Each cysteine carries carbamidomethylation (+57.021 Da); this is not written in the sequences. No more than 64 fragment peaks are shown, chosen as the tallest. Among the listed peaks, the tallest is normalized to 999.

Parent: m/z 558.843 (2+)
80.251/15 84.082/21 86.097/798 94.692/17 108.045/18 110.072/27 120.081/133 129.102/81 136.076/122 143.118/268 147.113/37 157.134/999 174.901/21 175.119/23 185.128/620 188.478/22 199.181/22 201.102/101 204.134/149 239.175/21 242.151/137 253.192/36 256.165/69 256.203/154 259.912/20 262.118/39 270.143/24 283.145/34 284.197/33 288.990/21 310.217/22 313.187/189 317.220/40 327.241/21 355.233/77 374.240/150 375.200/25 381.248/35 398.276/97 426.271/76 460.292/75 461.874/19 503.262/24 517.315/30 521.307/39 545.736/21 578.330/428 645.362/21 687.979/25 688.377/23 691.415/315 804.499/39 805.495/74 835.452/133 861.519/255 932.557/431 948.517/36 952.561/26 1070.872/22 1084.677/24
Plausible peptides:
1) ALAGLLGFGLGK, very strong
Theoretical neutral mass: 1115.6703 Da
Explained peaks:
  147.11 y1
  204.13 y2
  317.22 y3
  374.24 y4
  521.31 y5
  578.33 y6
  691.42 y7
  804.50 y8
  861.52 y9
  932.56 y10
  185.13 b2
  256.17 b3
  313.19 b4
  426.27 b5
  129.10 y1-18
  952.56 b11-18
  157.13 a2
  398.28 a5
  242.15 int. LAG
  262.12 int. GFG
  284.20 int. GLL
  355.23 int. LAGL
  375.20 int. LGFG
  84.08 immonium K-17
  86.10 immonium L/I
  120.08 immonium F

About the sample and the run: The sample was sourced from Homo sapiens. Recorded for this sample: run type: fraction series; strain: MHCC97H; material: cells; health: hepatocellular carcinoma; method: Q Exactive, data-dependent LC-MS/MS; fraction: fraction 22. Fragmentation mode: HCD.